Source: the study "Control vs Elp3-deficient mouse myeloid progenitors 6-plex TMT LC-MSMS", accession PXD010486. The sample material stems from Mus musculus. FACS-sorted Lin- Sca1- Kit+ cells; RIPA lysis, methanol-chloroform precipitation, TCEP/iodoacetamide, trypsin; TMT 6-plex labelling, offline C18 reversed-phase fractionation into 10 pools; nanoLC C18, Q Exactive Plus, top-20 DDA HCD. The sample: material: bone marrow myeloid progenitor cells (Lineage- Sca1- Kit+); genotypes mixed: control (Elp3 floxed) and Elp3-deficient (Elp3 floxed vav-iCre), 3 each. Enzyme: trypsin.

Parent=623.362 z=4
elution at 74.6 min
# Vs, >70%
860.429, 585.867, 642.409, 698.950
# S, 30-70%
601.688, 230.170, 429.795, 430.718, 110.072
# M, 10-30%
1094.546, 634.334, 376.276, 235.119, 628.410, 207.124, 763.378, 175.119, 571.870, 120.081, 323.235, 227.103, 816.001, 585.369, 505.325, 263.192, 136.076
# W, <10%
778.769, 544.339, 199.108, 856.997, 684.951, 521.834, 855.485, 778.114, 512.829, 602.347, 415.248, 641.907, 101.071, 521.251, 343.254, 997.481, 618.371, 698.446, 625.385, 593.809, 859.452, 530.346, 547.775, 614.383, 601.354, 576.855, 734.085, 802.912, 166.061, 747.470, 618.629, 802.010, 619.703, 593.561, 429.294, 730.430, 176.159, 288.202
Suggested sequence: [+229.1629]-LTGK[+229.1629]PSQILPHPELC[+57.0215]SVR, probability 0.99
Modifications: a TMT 6/10/11-plex tag on the N-terminus, a TMT 6/10/11-plex tag on K4 and carbamidomethylation on C15
Molecular formula: C105[13C]8H190N28[15N]2O30S
Intensity explained: 69%
Backbone bonds with an ion: 12 of 17
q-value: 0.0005
Protein's organism: Mus musculus
Observed mass: 2489.419 Da
Residues whose order the peaks leave open: T2-K4, P5-S6, C15-V17
Matched peaks:
101.071 → Q immonium
110.072 → H immonium
175.119 → y1
199.108 → internal PE-CO
207.124 → internal PH-CO
227.103 → internal PE
230.170 → whole tag
235.119 → internal PH
343.254 → b1
429.795 → b4 2+
430.718 → y7 2+
512.829 → b6-H2O 2+
521.251 → y4
521.834 → b6 2+
544.339 → b11 3+
547.775 → y9 2+
576.855 → b7-H2O 2+
585.867 → b7 2+
619.703 → b13 3+
634.334 → y5
642.409 → b8 2+
698.950 → b9 2+
747.470 → b10 2+
763.378 → y6
816.001 → b11 2+
860.429 → y7
997.481 → y8
1094.546 → y9